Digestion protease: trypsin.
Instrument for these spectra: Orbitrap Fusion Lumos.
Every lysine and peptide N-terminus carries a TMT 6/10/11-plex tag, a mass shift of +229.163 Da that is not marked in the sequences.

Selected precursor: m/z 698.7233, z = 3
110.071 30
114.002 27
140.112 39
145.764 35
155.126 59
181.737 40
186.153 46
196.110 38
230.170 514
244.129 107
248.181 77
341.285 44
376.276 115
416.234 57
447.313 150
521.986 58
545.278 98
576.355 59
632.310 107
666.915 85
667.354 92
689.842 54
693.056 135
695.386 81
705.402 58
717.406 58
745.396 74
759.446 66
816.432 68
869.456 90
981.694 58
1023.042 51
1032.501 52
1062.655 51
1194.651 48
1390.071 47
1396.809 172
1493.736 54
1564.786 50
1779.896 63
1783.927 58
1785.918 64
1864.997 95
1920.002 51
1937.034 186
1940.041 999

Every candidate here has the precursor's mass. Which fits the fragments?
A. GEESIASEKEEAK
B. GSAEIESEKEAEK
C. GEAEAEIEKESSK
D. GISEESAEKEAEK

A
Matched ions (b and y): 12 for A, 7 for B, 3 for C and 7 for D.

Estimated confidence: 0.99
Matched peaks: 230.170: whole tag, 376.276: y1, 416.234: b2, 447.313: y2, 545.278: b3, 576.355: y3, 632.310: b4, 695.386: b9^2, 705.402: y4, 745.396: b5, 816.432: b6, 1032.501: b8, 1062.655: y5